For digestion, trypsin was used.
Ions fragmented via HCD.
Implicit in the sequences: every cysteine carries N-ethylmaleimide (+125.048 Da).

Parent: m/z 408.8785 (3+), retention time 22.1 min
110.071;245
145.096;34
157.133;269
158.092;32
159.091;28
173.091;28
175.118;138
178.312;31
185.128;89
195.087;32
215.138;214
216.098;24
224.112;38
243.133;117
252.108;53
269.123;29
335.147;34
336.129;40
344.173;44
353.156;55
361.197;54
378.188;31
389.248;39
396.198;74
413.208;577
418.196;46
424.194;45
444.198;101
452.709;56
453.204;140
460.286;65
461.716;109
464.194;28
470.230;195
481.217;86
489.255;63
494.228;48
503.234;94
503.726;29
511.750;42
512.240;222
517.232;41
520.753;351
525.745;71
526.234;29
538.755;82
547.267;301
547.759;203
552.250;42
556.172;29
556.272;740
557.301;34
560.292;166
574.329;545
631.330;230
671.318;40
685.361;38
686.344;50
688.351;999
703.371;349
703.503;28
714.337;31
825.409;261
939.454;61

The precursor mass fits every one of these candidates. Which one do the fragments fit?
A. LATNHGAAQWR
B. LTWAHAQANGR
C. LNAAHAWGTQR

A; LATNHGAAQWR.

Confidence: confident
Annotated peaks: 688.351 (y(6)); 556.272 (y(10)^2+); 413.208 (y(7)^2+); 520.753 (y(9)^2+); 547.267 (y(10)-18^2+); 157.133 (a(2)); 825.409 (y(7)); 110.071 (imm H); 631.330 (y(5)); 512.240 (y(9)-17^2+); 547.759 (y(10)-17^2+); 470.230 (y(8)^2+); 560.292 (y(4)); 175.118 (y(1)); 461.716 (y(8)-17^2+); 185.128 (b(2)); 489.255 (y(3)); 939.454 (y(8)); 353.156 (internal-TNH); 361.197 (y(2)); 252.108 (internal-NH); 424.194 (internal-ATNH); 344.173 (y(2)-17); 511.750 (y(9)-18^2+); 671.318 (y(6)-17); 224.112 (internal-NH-28); 335.147 (internal-TNH-18); 145.096 (internal-AT-28); 195.087 (internal-HG); 158.092 (y(1)-17); 159.091 (imm W); 173.091 (internal-AT); 216.098 (internal-TN)